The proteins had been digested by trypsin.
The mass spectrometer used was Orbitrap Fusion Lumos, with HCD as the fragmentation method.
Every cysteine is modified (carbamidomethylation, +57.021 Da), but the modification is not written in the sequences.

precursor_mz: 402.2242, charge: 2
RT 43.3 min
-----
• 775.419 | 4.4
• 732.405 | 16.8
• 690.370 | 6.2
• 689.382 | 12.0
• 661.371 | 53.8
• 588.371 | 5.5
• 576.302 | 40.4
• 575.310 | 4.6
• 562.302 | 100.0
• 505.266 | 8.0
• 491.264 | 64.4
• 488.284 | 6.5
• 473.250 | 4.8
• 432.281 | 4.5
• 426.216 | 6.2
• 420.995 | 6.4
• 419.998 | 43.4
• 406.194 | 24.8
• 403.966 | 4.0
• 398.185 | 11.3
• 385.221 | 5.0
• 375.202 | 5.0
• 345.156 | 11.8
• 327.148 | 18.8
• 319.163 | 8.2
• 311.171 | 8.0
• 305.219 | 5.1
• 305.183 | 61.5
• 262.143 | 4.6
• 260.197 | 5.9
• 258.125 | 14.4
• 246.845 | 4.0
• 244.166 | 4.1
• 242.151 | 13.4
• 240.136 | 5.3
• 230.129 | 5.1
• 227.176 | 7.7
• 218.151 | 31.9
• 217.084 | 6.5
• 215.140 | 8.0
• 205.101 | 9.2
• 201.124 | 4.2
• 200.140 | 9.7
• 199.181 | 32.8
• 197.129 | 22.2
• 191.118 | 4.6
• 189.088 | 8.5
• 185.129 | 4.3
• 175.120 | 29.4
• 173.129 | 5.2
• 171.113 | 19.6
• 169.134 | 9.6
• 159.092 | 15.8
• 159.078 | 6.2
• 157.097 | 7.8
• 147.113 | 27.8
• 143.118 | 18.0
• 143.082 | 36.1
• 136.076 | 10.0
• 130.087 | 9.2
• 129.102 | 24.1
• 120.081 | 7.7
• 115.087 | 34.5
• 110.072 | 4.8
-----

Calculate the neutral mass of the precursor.
802.434 Da [(m/z − 1.00728) × 2].

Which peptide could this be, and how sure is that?
AAVAWSAK (confidence 99%)

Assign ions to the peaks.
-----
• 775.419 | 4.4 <none>
• 732.405 | 16.8 <y7>
• 690.370 | 6.2 <none>
• 689.382 | 12.0 <none>
• 661.371 | 53.8 <y6>
• 588.371 | 5.5 <none>
• 576.302 | 40.4 <none>
• 575.310 | 4.6 <none>
• 562.302 | 100.0 <y5>
• 505.266 | 8.0 <none>
• 491.264 | 64.4 <y4>
• 488.284 | 6.5 <none>
• 473.250 | 4.8 <y4-H2O>
• 432.281 | 4.5 <none>
• 426.216 | 6.2 <none>
• 420.995 | 6.4 <none>
• 419.998 | 43.4 <none>
• 406.194 | 24.8 <none>
• 403.966 | 4.0 <none>
• 398.185 | 11.3 <none>
• 385.221 | 5.0 <none>
• 375.202 | 5.0 <none>
• 345.156 | 11.8 <internal AWS>
• 327.148 | 18.8 <internal AWS-H2O>
• 319.163 | 8.2 <none>
• 311.171 | 8.0 <none>
• 305.219 | 5.1 <none>
• 305.183 | 61.5 <y3>
• 262.143 | 4.6 <none>
• 260.197 | 5.9 <none>
• 258.125 | 14.4 <internal AW>
• 246.845 | 4.0 <none>
• 244.166 | 4.1 <none>
• 242.151 | 13.4 <b3>
• 240.136 | 5.3 <none>
• 230.129 | 5.1 <internal AW-CO>
• 227.176 | 7.7 <none>
• 218.151 | 31.9 <y2>
• 217.084 | 6.5 <none>
• 215.140 | 8.0 <none>
• 205.101 | 9.2 <none>
• 201.124 | 4.2 <y2-NH3>
• 200.140 | 9.7 <y2-H2O>
• 199.181 | 32.8 <none>
• 197.129 | 22.2 <none>
• 191.118 | 4.6 <none>
• 189.088 | 8.5 <none>
• 185.129 | 4.3 <none>
• 175.120 | 29.4 <none>
• 173.129 | 5.2 <none>
• 171.113 | 19.6 <internal AV>
• 169.134 | 9.6 <none>
• 159.092 | 15.8 <imm W>
• 159.078 | 6.2 <internal SA>
• 157.097 | 7.8 <none>
• 147.113 | 27.8 <y1>
• 143.118 | 18.0 <internal AV-CO>
• 143.082 | 36.1 <b2>
• 136.076 | 10.0 <none>
• 130.087 | 9.2 <y1-NH3>
• 129.102 | 24.1 <y1-H2O>
• 120.081 | 7.7 <none>
• 115.087 | 34.5 <a2>
• 110.072 | 4.8 <none>
-----

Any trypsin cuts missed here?
Missed sites: 0.

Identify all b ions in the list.
b2 and b3.

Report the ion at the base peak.
m/z 562.302 is due to y5, that is, the last 5 residues (AWSAK), charge 1+.